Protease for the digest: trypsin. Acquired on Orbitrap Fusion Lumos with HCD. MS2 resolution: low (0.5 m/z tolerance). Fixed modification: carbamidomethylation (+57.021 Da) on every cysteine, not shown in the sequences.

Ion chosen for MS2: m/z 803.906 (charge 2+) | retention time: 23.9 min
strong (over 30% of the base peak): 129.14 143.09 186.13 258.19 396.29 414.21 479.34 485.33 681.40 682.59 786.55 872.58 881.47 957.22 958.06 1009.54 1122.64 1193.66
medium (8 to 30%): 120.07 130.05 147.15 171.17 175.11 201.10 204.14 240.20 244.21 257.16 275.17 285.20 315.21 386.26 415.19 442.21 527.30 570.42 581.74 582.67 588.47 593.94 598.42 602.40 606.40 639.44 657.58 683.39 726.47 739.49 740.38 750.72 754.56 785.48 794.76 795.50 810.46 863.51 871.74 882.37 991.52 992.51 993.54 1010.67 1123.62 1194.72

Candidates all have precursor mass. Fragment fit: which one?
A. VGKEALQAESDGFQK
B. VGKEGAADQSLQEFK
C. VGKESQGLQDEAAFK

A, namely VGKEALQAESDGFQK.

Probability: 99%
Marked peaks: 147.15 y1 | 275.17 y2 | 479.34 y4 | 681.40 y6 | 810.46 y7 | 881.47 y8 | 1009.54 y9 | 1122.64 y10 | 1193.66 y11 | 754.56 y14(2+) | 285.20 b3 | 414.21 b4 | 485.33 b5 | 598.42 b6 | 726.47 b7 | 258.19 y2-17 | 991.52 y9-18 | 992.51 y9-17 | 396.29 b4-18 | 129.14 a2 | 386.26 a4 | 570.42 a6 | 257.16 y2-18 or a3 | 120.07 Imm-F | 882.37 y8 iso1 | 993.54 y9-17 iso1 | 1010.67 y9 iso1 | 1123.62 y10 iso1 | 1194.72 y11 iso1